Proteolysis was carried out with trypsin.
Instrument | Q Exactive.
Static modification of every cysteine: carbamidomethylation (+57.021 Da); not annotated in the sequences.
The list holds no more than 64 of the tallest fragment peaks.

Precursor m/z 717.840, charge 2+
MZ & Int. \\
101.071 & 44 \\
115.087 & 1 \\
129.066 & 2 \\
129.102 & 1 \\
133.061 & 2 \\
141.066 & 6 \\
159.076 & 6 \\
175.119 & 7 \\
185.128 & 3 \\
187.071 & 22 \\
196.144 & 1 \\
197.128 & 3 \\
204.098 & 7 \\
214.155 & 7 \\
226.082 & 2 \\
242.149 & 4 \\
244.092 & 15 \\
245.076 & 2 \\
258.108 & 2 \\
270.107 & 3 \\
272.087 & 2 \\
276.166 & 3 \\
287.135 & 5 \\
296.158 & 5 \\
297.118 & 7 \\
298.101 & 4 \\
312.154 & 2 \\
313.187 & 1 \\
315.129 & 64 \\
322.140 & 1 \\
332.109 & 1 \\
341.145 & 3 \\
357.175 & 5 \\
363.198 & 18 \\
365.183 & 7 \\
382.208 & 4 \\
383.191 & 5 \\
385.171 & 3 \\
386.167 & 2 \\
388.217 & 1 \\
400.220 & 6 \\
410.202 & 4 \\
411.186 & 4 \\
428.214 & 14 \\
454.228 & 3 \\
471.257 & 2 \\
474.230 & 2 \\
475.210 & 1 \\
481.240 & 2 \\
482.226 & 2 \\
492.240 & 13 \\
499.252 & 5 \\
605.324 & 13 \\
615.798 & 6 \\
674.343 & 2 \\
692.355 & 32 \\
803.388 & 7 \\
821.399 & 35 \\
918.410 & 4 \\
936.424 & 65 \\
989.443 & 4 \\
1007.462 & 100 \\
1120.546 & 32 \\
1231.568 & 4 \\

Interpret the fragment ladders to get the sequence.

The precursor sits at m/z 717.840 with charge 2+, so the neutral mass is 1433.665 Da.

y ladder from the C-terminus, baseline water + proton = 19.018:
y1 175.119: +156.101 = R
y2 276.166: +101.047 = T
y3 363.198: +87.032 = S
y4 492.240: +129.042 = E
y5 605.324: +113.084 = L/I
y6 692.355: +87.031 = S
y7 821.399: +129.044 = E
y8 936.424: +115.025 = D
y9 1007.462: +71.038 = A
y10 1120.546: +113.084 = L/I
How far from the last y ion to MH+? 314.13 = perhaps Q + W (order unknown)

b ions read from the N-terminal end; the starting point is a proton (1.007):
b? 187.071: +186.064 = perhaps W, or A + D, or E + G (order unknown)
b? 315.129: +128.058 = Q
b? 428.214: +113.085 = L/I
b? 499.252: +71.038 = A

These singly charged ions give only part of the sequence: {186.064}QLADESLESTR. L = Leu or Ile.

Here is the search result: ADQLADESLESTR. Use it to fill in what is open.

The gap of 186.064 is AD, calculated 186.064.
Total: 1433.663 Da calculated, 1433.665 Da from the precursor.

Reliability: almost certain
Assignments:
101.071 imm(Q)
159.076 a2
175.119 y1
185.128 internal-LA
187.071 b2
214.155 internal-QL-CO
242.149 internal-QL
244.092 internal-DQ
245.076 internal-DE
276.166 y2
287.135 a3
297.118 b3-H2O
298.101 b3-NH3
313.187 internal-QLA
315.129 b3
332.109 internal-DES
357.175 internal-DQL
363.198 y3
400.220 a4
410.202 b4-H2O
411.186 b4-NH3
428.214 b4
471.257 a5
474.230 y4-H2O
475.210 y4-NH3
481.240 b5-H2O
482.226 b5-NH3
492.240 y4
499.252 b5
605.324 y5
615.798 y11-H2O 2+
674.343 y6-H2O
692.355 y6
803.388 y7-H2O
821.399 y7
918.410 y8-H2O
936.424 y8
989.443 y9-H2O
1007.462 y9
1120.546 y10
1231.568 y11-NH3